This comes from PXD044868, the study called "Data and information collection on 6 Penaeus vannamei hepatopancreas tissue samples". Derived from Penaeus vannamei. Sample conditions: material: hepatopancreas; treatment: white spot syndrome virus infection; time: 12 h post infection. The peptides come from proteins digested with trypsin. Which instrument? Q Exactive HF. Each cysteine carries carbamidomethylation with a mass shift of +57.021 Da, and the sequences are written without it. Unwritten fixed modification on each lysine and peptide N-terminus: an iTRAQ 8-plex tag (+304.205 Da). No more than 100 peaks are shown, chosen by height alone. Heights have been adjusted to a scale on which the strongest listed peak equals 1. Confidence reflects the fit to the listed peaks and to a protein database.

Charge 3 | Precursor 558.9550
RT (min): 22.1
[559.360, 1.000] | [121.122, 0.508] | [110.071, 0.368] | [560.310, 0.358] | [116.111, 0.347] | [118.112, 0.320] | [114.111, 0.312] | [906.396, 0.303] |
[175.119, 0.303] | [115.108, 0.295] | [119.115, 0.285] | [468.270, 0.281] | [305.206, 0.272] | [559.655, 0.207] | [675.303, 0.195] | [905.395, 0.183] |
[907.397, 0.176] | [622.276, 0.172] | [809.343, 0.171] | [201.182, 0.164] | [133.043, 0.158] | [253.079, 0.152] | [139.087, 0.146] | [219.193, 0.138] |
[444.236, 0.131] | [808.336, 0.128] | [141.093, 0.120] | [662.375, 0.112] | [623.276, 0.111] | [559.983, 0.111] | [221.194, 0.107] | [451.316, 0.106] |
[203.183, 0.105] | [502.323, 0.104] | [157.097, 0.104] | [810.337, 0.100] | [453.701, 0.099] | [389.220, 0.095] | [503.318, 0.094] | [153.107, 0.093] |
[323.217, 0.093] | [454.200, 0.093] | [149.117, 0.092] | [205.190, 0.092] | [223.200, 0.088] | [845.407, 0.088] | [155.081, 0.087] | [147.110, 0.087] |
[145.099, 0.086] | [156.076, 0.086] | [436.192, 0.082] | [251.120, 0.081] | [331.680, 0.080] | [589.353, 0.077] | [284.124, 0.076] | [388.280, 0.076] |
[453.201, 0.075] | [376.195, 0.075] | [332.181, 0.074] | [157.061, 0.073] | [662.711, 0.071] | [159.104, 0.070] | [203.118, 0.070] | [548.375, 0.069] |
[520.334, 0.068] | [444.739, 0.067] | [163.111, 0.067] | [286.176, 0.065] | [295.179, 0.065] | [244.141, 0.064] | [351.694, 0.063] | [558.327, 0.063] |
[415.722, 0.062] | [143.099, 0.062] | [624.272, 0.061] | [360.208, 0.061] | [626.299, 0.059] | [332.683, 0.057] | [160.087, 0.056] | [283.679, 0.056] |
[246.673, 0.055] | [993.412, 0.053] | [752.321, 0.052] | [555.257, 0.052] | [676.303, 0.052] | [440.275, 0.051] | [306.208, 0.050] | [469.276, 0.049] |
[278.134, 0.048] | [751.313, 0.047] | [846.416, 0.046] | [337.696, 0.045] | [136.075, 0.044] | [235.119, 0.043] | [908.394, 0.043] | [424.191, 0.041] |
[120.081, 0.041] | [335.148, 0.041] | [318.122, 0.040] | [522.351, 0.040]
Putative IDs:
#1 YPHQGLPSDSNR 99%
Calculated monoisotopic mass: 1673.8428 Da | Matched intensity: 32% | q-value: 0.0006 | Protein: Apple domain-containing protein (C7M84_019268, A0A423SF89) | Protein positions: 801-812 | Species: Penaeus vannamei | Order not shown by the fragments: P2-H3, P7-D9, S10-N11
Fragment matches: 110.071 H immonium, 114.111 reporter ion, 115.108 reporter ion, 116.111 reporter ion, 118.112 reporter ion, 119.115 reporter ion, 121.122 reporter ion, 136.075 Y immonium, 175.119 y1, 351.694 b3(2+), 376.195 y3, 415.722 b4(2+), 440.275 a1, 444.236 b5(2+), 444.739 b5(2+) iso1, 468.270 b1, 469.276 b1 iso1, 675.303 y6, 676.303 y6 iso1, 845.407 y8, 846.416 y8 iso1